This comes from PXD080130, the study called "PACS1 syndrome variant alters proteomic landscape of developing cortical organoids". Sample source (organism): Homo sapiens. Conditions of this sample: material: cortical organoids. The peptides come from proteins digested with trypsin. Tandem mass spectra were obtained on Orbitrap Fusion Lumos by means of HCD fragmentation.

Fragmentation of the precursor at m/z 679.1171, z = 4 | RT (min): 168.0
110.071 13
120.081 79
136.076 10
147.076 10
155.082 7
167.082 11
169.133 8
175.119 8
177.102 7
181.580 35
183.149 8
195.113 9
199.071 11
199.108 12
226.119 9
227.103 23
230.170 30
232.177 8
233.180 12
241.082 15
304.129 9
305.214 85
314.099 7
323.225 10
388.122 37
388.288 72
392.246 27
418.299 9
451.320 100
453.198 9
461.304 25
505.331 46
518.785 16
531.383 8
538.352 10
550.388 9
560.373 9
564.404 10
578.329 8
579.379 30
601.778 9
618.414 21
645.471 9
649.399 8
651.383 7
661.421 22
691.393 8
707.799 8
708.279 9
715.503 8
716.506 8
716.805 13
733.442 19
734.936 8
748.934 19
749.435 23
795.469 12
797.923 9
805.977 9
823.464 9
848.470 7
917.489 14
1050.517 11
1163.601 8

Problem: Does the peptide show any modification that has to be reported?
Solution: Yes; a TMTpro tag on the N-terminus, phosphorylation on S6, a TMTpro tag on K8, phosphorylation on S11 and a TMTpro tag on K13.

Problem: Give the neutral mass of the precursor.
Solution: Evaluating 4 × (m/z − 1.00728) gives 2712.439 Da.

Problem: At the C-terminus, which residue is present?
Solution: That is glutamine (Q).

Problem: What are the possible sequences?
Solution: (tmtpro)-SILDDS(ph)FK(tmtpro)LLS(ph)FK(tmtpro)Q
Confidence in the match: 99%

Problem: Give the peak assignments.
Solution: 120.081: immonium F; 147.076: y1; 305.214: tag ion; 392.246: b1; 505.331: b2; 579.379: y2; 618.414: b3; 733.442: b4; 748.934: b8-H3PO4(2+); 749.435: b8-H3PO4(2+) isotope; 795.469: y4-H3PO4; 797.923: b8(2+); 848.470: b5; 917.489: b6-H3PO4

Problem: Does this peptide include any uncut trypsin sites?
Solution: The count is 2, after K8 and K13.

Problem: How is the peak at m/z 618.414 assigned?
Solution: mz=618.414; ion=b3; description=the first 3 residues (SIL), charge 1+

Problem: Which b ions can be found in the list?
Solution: b1, b2, b3, b4, b5 and b8.

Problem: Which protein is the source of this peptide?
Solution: Hephaestin (HEPH, Q9BQS7), residues 1145 to 1158.